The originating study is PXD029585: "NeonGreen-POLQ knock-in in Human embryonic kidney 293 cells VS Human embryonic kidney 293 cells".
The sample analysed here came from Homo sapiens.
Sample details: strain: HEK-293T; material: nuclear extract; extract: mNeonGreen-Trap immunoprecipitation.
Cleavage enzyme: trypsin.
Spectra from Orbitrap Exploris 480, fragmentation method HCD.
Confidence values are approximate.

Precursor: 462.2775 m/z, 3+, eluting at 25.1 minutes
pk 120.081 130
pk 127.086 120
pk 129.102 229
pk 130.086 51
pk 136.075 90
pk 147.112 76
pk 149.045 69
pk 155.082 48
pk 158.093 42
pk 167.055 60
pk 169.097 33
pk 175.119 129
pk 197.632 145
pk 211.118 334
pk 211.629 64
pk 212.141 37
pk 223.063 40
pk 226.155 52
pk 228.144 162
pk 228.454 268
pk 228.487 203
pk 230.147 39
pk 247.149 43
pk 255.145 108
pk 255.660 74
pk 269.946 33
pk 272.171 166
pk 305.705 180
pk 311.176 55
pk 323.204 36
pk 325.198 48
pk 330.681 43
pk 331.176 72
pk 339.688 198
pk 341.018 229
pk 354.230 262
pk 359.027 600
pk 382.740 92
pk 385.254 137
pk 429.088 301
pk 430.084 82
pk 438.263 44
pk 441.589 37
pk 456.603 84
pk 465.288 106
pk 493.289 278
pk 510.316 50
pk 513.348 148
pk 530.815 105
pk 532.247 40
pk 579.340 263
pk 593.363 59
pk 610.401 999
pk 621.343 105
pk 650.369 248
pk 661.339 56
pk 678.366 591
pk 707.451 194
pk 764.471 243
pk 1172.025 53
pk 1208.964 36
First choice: ARPPAQGPPKIPR, almost certain, 99%
Modifications: none; Elemental formula: C62H105N21O15; Theoretical neutral mass: 1383.8099 Da; Precursor error: +0.6 ppm; Explained intensity: 66%; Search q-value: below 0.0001; Protein: Zinc finger protein 48 (ZNF48, Q96MX3); Neutral mass: 1383.811 Da; Residues the ladder does not order: A1-R2
Fragment assignments:
pk 120.081 130 ?
pk 127.086 120 int. GP-CO
pk 129.102 229 ?
pk 130.086 51 ?
pk 136.075 90 ?
pk 147.112 76 ?
pk 149.045 69 ?
pk 155.082 48 int. GP
pk 158.093 42 y1-NH3
pk 167.055 60 ?
pk 169.097 33 int. PA
pk 175.119 129 y1
pk 197.632 145 ?
pk 211.118 334 b2-NH3
pk 211.629 64 b4++
pk 212.141 37 ?
pk 223.063 40 ?
pk 226.155 52 int. PK
pk 228.144 162 b2
pk 228.454 268 ?
pk 228.487 203 ?
pk 230.147 39 ?
pk 247.149 43 b5++
pk 255.145 108 y2-NH3
pk 255.660 74 ?
pk 269.946 33 ?
pk 272.171 166 y2
pk 305.705 180 y5++
pk 311.176 55 b6++
pk 323.204 36 int. PPK
pk 325.198 48 b3
pk 330.681 43 b7-H2O++
pk 331.176 72 b7-NH3++
pk 339.688 198 b7++
pk 341.018 229 ?
pk 354.230 262 y6++
pk 359.027 600 ?
pk 382.740 92 y7++
pk 385.254 137 y3
pk 429.088 301 ?
pk 430.084 82 ?
pk 438.263 44 y8-NH3++
pk 441.589 37 ?
pk 456.603 84 parent-NH3+++
pk 465.288 106 a5
pk 493.289 278 b5
pk 510.316 50 ?
pk 513.348 148 y4
pk 530.815 105 y10++
pk 532.247 40 ?
pk 579.340 263 y11++
pk 593.363 59 ?
pk 610.401 999 y5
pk 621.343 105 b6
pk 650.369 248 a7
pk 661.339 56 b7-NH3
pk 678.366 591 b7
pk 707.451 194 y6
pk 764.471 243 y7
pk 1172.025 53 ?
pk 1208.964 36 ?